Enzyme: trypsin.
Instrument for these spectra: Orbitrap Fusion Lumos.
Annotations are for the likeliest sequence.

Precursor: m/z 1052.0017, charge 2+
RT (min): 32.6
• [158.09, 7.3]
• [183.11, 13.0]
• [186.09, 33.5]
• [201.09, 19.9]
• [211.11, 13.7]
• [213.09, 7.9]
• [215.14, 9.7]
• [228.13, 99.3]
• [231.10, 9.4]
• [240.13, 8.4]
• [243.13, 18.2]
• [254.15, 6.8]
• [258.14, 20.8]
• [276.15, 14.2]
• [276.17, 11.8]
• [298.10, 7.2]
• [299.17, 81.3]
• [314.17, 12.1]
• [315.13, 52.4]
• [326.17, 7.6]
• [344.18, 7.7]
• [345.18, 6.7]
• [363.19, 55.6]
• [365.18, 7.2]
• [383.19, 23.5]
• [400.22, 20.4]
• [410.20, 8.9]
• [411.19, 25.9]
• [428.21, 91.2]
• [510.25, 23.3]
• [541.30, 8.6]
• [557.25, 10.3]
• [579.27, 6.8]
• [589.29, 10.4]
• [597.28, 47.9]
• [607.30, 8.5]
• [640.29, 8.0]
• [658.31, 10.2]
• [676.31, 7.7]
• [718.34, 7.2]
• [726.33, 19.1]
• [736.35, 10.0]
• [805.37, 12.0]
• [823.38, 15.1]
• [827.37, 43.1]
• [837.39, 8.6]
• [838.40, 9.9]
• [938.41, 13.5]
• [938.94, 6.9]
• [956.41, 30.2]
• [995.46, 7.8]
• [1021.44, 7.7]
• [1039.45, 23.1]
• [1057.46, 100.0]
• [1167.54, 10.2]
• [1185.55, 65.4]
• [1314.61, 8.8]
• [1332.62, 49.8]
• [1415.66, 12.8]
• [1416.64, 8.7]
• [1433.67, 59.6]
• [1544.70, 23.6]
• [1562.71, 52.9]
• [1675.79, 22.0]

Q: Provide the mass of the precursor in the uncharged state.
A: 2101.989 Da. Working: subtract the proton mass 1.00728 from the m/z, then multiply by 2.

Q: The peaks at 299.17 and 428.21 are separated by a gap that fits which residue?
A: Observed difference: 129.04. Matching residue: glutamate (E). Residue mass: 129.04.

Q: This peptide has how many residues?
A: 18 residues.

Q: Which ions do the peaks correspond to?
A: [(276.15, "y2 +EK"), (363.19, "y3 +S"), (510.25, "y4 +F"), (597.28, "y5 +S"), (726.33, "y6 +E"), (827.37, "y7 +T"), (956.41, "y8 +E"), (1057.46, "y9 +T"), (1185.55, "y10 +K"), (1332.62, "y11 +F"), (1433.67, "y12 +T"), (1562.71, "y13 +E"), (1675.79, "y14 +I"), (838.40, "y14^2+"), (995.46, "y17^2+ +NAE"), (228.13, "b2 +IN"), (299.17, "b3 +A"), (428.21, "b4 +E"), (541.30, "b5 +I"), (258.14, "y2-H2O"), (345.18, "y3-H2O"), (579.27, "y5-H2O"), (1039.45, "y9-H2O"), (1167.54, "y10-H2O"), (1314.61, "y11-H2O"), (658.31, "y11-NH3^2+"), (1415.66, "y12-H2O"), (1416.64, "y12-NH3"), (1544.70, "y13-H2O"), (211.11, "b2-NH3"), (410.20, "b4-H2O"), (411.19, "b4-NH3"), (400.22, "a4"), (158.09, "int. NA-CO"), (186.09, "int. NA"), (201.09, "int. AE"), (213.09, "int. ET-H2O"), (215.14, "int. EI-CO"), (231.10, "int. ET"), (243.13, "int. EI"), (276.17, "int. FK"), (314.17, "int. AEI"), (315.13, "int. NAE"), (326.17, "int. IET-H2O"), (344.18, "int. IET")]

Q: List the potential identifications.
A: INAEIETFKTETESFSEK
Probability correct: 99%

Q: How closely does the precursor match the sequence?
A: From the calculated m/z, 1052.0100, an error of -7.9 ppm follows.

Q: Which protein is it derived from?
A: Histone H1 (Fjoh_3554, A5FE04), residues 8 to 25.